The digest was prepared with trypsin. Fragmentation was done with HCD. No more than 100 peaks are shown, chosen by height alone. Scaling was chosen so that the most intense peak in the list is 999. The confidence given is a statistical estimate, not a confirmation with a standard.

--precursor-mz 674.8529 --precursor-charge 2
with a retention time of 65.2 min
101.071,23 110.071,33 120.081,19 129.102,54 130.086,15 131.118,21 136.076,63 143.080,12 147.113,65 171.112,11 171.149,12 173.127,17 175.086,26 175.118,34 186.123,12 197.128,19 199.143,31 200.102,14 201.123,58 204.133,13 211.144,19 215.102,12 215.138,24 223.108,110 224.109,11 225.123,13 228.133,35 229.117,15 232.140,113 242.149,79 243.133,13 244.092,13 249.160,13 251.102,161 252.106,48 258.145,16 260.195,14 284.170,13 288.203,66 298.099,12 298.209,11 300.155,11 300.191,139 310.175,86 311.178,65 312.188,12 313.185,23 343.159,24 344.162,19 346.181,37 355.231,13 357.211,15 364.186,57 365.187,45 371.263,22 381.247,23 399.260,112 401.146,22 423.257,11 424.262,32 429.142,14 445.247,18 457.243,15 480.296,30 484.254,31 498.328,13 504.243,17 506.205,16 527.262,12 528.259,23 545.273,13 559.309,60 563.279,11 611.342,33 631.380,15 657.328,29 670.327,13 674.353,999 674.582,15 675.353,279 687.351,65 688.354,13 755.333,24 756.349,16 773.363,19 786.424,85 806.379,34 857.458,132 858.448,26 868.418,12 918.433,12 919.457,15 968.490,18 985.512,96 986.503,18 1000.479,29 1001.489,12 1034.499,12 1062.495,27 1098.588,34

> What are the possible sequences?
SYIQAVQNVGNR
Confidence: 99%

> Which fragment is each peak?
* 251.10 = b2
* 857.46 = y8
* 223.11 = a2
* 985.51 = y9
* 786.42 = y7
* 687.35 = y6
* 136.08 = immonium Y
* 364.19 = b3
* 252.11 = b2 isotope
* 346.18 = y3
* 175.12 = y1
* 1098.59 = y10
* 313.19 = int. IQA
* 101.07 = immonium Q
* 445.25 = y4
* 968.49 = y9-NH3
* 688.35 = y6 isotope
* 545.27 = b5-H2O
* 670.33 = y6-NH3
* 563.28 = b5
* 224.11 = a2 isotope

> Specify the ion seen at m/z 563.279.
m/z 563.279 is labelled b5, which refers to the first 5 residues (SYIQA), charge 1+.

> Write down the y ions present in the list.
y1, y3, y4, y6, y7, y8, y9 and y10.